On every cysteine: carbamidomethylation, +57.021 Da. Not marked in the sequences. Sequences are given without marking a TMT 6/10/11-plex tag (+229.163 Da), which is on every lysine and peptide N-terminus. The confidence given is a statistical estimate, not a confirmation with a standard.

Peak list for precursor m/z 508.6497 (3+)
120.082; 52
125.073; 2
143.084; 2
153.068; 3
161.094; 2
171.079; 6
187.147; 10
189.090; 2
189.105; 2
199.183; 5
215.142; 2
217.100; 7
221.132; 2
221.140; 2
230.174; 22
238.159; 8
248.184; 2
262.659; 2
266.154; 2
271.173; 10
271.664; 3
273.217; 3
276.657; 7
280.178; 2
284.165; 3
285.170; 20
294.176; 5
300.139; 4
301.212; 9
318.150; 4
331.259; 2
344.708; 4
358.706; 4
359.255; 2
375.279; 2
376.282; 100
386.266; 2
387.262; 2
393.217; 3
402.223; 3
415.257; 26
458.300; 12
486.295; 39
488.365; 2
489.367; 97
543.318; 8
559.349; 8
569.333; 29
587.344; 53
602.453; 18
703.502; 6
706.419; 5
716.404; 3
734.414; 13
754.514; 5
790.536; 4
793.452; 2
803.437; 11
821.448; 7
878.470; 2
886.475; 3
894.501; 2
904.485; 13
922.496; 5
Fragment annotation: imm F (120.082); int ST-CO (161.094); int ST-H2O (171.079); int TL-CO (187.147); int ST (189.090); int TL (215.142); whole tag (230.174); a1 (273.217); b1 (301.212); y1-NH3 (359.255); y1 (376.282); a2 (387.262); b2 (415.257); a3 (458.300); b3 (486.295); y2 (489.367); a4 (559.349); b4-H2O (569.333); b4 (587.344); y3 (602.453); y4 (703.502); a5 (706.419); b5-H2O (716.404); b5 (734.414); y5 (790.536); a6 (793.452); b6-H2O (803.437); b6 (821.448); a7 (894.501); b7-H2O (904.485); b7 (922.496)
Matches:
#1 ANATFSTLIK, probability 99%
Mods: only the fixed ones
Chemical formula: C64[13C]8H120N14[15N]2O19
Precursor error: +9.7 ppm
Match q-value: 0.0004
Protein: FAD linked oxidase domain protein (Dhaf_4383, B8FVI6)
Species: Desulfitobacterium hafniense

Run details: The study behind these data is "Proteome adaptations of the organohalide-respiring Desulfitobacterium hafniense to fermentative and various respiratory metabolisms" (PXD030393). The analysed material came from Desulfitobacterium hafniense DCB-2. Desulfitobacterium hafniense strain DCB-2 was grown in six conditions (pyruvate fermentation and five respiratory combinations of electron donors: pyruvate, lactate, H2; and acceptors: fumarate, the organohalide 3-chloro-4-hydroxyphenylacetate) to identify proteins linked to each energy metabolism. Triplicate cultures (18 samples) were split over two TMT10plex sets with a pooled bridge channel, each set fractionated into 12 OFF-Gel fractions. Proteolysis was carried out with trypsin. The fragmentation method was HCD, and the measurements were made on Orbitrap Fusion Lumos.